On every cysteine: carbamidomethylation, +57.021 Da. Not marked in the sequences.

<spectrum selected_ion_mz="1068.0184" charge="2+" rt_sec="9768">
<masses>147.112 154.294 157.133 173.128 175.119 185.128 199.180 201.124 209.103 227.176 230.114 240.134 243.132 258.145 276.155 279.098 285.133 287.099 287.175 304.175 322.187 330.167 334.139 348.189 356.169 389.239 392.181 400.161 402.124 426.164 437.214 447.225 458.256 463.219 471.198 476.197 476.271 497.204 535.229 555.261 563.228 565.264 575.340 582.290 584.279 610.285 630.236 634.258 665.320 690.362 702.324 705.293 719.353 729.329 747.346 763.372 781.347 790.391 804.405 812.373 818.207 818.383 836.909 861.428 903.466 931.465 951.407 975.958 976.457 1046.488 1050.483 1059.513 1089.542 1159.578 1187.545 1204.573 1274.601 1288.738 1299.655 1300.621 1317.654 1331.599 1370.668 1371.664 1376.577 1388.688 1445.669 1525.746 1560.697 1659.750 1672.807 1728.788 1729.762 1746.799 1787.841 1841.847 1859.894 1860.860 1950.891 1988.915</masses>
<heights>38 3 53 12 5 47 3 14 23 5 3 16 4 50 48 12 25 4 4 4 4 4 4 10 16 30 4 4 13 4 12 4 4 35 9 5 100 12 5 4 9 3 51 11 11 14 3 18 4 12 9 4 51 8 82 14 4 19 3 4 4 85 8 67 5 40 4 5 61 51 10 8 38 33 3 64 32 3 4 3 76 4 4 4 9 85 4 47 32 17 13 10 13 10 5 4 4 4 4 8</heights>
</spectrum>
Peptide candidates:
#1 AIYDFHALDIDGNDVSLEK | high, 99%
Formula: C95H143N23O33
Monoisotopic mass: 2134.0219 Da
Mass error: +0.2 ppm
Share of listed intensity explained: 91%
Cleavages seen: 17 of 18
Observed mass: 2134.022 Da
Order not fixed by the main ion series: A1-I2
Peak identities: 147.11 -> y1 | 157.13 -> a2 | 173.13 -> int(SL-CO) | 185.13 -> b2 | 201.12 -> int(SL) | 209.10 -> int(HA) | 243.13 -> int(LE) | 258.15 -> y2-H2O | 276.16 -> y2 | 279.10 -> int(YD) | 285.13 -> int(FH) | 287.10 -> int(DGN) | 322.19 -> int(HAL) | 330.17 -> int(SLE) | 348.19 -> b3 | 356.17 -> int(FHA) | 389.24 -> y3 | 392.18 -> int(IYD) | 400.16 -> int(DFH) | 402.12 -> int(DGND) | 426.16 -> int(YDF) | 437.21 -> int(HALD) | 458.26 -> y4-H2O | 463.22 -> b4 | 471.20 -> int(DFHA) | 476.27 -> y4 | 563.23 -> int(YDFH) | 575.34 -> y5 | 582.29 -> a5 | 610.29 -> b5 | 690.36 -> y6 | 719.35 -> a6 | 729.33 -> b6-H2O | 747.35 -> b6 | 763.37 -> y14^2+ | 790.39 -> a7 | 804.41 -> y7 | 818.38 -> b7 | 836.91 -> y15^2+ | 861.43 -> y8 | 903.47 -> a8 | 931.47 -> b8 | 975.96 -> y17^2+ | 976.46 -> y9 | 1046.49 -> b9 | 1059.51 -> p-NH3^2+ | 1089.54 -> y10 | 1159.58 -> b10 | 1187.55 -> y11-NH3 | 1204.57 -> y11 | 1274.60 -> b11 | 1299.66 -> y12-H2O | 1300.62 -> y12-NH3 | 1317.65 -> y12 | 1370.67 -> y13-H2O | 1371.66 -> y13-NH3 | 1388.69 -> y13 | 1445.67 -> b13 | 1525.75 -> y14 | 1560.70 -> b14 | 1659.75 -> b15 | 1672.81 -> y15 | 1728.79 -> b16-H2O | 1729.76 -> b16-NH3 | 1746.80 -> b16 | 1787.84 -> y16 | 1859.89 -> b17 | 1950.89 -> y17 | 1988.92 -> b18

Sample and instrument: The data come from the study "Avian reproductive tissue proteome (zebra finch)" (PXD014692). Species: Taeniopygia guttata. Sample conditions: run type: fraction series; extract: RIPA buffer protein extract, SDS-PAGE in-gel tryptic digest. The peptides come from proteins digested with trypsin. The mass spectrometer used was Q Exactive, with HCD as the fragmentation method.